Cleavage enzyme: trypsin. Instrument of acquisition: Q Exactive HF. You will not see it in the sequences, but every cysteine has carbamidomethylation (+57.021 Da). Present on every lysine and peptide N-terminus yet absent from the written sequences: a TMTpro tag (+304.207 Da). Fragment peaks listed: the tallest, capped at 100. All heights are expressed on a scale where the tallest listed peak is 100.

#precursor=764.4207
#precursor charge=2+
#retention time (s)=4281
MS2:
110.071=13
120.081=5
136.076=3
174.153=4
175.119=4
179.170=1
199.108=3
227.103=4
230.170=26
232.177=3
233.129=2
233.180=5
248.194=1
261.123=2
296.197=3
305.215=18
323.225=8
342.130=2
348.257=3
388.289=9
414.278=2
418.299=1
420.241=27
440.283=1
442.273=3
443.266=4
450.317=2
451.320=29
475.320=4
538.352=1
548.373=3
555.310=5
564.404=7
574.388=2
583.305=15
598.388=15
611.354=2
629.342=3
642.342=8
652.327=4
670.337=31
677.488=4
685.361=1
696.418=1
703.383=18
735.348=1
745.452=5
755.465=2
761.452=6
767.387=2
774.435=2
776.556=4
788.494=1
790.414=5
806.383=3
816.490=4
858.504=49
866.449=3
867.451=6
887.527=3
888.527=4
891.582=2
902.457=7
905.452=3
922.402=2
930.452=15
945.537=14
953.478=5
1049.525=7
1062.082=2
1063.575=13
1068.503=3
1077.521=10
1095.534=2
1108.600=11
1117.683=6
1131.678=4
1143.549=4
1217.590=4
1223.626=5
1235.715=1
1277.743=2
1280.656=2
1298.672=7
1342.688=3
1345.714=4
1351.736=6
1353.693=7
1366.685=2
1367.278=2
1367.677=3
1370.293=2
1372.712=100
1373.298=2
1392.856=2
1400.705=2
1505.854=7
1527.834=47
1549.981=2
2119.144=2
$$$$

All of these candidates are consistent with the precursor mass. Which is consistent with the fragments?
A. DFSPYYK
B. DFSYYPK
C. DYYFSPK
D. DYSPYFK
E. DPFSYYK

D, sequence DYSPYFK.

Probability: 0.99
Annotated peaks: 120.081 = imm F, 136.076 = imm Y, 305.215 = cleaved tag, 420.241 = b1, 451.320 = y1, 555.310 = a2, 583.305 = b2, 598.388 = y2, 642.342 = a3, 652.327 = b3-H2O, 670.337 = b3, 761.452 = y3, 767.387 = b4, 858.504 = y4, 902.457 = a5, 930.452 = b5, 945.537 = y5, 1049.525 = a6, 1077.521 = b6, 1108.600 = y6, 1527.834 = precursor